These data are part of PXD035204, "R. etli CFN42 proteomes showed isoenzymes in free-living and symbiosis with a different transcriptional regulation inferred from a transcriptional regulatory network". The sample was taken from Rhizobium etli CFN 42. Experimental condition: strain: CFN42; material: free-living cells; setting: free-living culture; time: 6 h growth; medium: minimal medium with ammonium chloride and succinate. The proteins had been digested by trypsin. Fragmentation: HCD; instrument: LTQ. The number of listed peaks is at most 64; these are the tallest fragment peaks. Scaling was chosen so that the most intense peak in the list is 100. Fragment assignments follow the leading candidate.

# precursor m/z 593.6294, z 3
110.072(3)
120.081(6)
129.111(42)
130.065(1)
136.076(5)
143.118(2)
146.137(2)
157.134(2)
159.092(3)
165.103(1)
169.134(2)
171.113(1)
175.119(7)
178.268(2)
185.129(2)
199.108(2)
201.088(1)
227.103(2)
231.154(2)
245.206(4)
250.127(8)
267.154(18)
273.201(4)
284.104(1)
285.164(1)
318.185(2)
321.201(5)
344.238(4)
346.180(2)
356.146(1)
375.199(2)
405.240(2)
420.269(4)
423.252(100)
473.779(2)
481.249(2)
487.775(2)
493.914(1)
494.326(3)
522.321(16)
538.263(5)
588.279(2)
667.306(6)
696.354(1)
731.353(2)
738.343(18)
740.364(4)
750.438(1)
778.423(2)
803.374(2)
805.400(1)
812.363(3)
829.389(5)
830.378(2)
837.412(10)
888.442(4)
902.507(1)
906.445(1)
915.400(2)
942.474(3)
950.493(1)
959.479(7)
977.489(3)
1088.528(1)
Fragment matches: 175.119 y1, 375.199 y3, 538.263 y4, 667.306 y5, 738.343 y6, 837.412 y7, 950.493 y8, 185.129 b2, 829.389 b8, 942.474 b9, 812.363 b8-NH3, 157.134 a2, 136.076 immonium Y
Best match: LANDLGMNIVAEYAER 0.99
Modified residues: none | Monoisotopic mass: 1777.8669 Da | Bonds covered: 8 of 15 | Source protein: Penicillin-binding protein 1A (mrcA, Q2K9P0) | Residues: 545-560 | Observed mass: 1777.866 Da | Order not shown by the fragments: L1-A2, N3-N8, A14-E15